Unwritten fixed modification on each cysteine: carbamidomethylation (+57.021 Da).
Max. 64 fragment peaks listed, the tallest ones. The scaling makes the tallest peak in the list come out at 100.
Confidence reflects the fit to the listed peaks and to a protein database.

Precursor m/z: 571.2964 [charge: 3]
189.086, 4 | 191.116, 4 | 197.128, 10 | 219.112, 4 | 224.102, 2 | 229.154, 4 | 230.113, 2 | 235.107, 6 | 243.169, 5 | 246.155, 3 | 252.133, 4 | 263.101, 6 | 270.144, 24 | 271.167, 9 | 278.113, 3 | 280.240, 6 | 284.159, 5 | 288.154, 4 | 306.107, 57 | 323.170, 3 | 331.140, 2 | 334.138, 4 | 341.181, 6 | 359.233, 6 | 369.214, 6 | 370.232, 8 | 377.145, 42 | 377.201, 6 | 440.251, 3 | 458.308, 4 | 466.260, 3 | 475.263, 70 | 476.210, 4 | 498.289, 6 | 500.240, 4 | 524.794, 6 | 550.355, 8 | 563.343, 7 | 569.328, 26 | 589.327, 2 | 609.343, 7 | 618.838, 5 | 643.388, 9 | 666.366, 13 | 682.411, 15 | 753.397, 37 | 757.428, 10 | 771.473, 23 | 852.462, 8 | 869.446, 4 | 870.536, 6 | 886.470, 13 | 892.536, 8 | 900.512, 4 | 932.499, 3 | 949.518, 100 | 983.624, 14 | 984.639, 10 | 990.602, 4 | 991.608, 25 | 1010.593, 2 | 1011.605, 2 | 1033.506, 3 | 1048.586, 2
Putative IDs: {"(+43.01)-DFAVSTVPVSGPSHLR": "99%"}
Elemental formula: C75H118N22O24
Theoretical neutral mass: 1710.8689 Da
Share of listed intensity explained: 60%
Bonds covered: 9 of 15
Source protein: Putative hydrolase DDAH2 (DDAH2, O95865)
Taxon: Homo sapiens
Observed mass: 1710.867 Da
Annotation: [(949.518, "y9"), (475.263, "y9(2+)"), (306.107, "b2"), (377.145, "b3"), (753.397, "y7"), (270.144, "internal VST-H2O"), (666.366, "y6"), (197.128, "internal VP"), (852.462, "y8"), (609.343, "y5"), (524.794, "y10(2+)"), (341.181, "internal PVSG"), (377.201, "y7(2+)"), (618.838, "y12(2+)"), (284.159, "internal PVS"), (288.154, "internal VST"), (219.112, "internal FA"), (191.116, "internal FA-CO"), (189.086, "internal ST"), (476.210, "b4"), (466.260, "y9-H2O(2+)"), (932.499, "y9-NH3"), (278.113, "a2"), (1048.586, "y10")]

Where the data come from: The biological material was derived from Homo sapiens. Sample details: strain: BT-474; material: cultured breast cancer cells; extract: full proteome, hydrophilic strong anion exchange fractionation; fraction: 4. Protein digestion was performed with trypsin. Fragmentation technique: HCD.